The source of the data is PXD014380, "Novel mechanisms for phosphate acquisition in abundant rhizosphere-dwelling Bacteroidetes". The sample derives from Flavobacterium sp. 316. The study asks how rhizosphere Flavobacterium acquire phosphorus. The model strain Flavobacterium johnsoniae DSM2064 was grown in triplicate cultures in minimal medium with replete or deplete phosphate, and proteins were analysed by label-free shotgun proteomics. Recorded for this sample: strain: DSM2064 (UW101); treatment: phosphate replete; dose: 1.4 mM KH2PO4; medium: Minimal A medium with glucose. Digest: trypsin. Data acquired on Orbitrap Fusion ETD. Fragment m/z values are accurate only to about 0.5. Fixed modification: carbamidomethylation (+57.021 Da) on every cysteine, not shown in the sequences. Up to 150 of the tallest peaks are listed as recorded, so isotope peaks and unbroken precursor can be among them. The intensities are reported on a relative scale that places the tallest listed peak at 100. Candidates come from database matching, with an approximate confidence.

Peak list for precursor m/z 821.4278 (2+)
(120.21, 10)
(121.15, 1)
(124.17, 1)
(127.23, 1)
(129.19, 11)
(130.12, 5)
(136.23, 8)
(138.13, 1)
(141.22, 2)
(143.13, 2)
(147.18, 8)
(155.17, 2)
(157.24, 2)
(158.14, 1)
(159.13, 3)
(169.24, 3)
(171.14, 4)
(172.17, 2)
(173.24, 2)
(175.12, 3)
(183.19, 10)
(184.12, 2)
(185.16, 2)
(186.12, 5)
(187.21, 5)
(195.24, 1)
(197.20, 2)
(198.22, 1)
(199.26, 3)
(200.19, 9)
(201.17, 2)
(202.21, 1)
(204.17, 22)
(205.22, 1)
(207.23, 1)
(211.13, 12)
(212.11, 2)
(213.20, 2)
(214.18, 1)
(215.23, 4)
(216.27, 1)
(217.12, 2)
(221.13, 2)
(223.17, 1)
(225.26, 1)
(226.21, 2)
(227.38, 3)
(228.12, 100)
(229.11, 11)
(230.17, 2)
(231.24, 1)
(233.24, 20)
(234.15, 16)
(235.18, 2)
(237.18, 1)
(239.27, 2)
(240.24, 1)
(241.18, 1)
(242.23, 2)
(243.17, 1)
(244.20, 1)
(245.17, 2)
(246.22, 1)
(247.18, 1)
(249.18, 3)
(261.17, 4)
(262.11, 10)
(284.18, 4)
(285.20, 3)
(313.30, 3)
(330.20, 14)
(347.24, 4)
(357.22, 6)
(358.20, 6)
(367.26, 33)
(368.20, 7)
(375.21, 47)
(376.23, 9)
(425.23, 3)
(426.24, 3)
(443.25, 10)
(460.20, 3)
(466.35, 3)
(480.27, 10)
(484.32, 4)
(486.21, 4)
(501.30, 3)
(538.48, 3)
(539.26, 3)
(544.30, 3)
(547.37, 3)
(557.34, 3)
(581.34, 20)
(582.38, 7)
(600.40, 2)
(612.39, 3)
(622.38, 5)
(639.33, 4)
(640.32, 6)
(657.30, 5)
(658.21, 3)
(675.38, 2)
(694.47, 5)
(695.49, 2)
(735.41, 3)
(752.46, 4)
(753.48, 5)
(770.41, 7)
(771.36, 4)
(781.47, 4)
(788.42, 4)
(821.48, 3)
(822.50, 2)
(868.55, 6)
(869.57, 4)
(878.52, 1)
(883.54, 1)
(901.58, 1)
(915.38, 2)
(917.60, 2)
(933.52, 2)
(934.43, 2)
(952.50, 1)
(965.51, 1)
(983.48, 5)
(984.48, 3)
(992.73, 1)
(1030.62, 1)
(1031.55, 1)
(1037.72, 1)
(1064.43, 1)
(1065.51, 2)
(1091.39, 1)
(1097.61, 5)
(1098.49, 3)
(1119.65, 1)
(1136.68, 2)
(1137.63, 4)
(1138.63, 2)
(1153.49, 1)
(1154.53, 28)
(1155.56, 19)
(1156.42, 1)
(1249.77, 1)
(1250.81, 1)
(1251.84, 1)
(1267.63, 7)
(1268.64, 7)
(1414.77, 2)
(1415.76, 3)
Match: INFIGNN[Deamidated]SSITIYGK (prob. 0.95)
Modified residues: deamidation on N7; Bonds covered: 13 of 14; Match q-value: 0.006; Source protein: LVIVD repeat protein (NU08_2333, A0A444VYU0); Residues: 521-535; Precursor neutral mass: 1640.841 Da
Marked peaks: 228.12: b2, 375.21: b3, 367.26: y3, 1154.53: y11, 204.17: y2, 581.34: y5, 1155.56: y11 isotope, 211.13: b2-17, 129.19: y1-18, 480.27: y4, 120.21: imm(F), 200.19: a2, 376.23: b3 isotope, 147.18: y1, 136.23: imm(Y), 368.20: y3 isotope, 582.38: y5 isotope, 1267.63: y12, 357.22: b3-18, 868.55: y8, 983.48: y9, 187.21: y2-17, 1097.61: y10, 186.12: y2-18, 694.47: y6, 781.47: y7, 1137.63: y11-17, 347.24: a3, 984.48: y9 isotope, 1098.49: y10 isotope, 1415.76: y13 isotope, 1414.77: y13, 695.49: y6 isotope, 1138.63: y11-17 isotope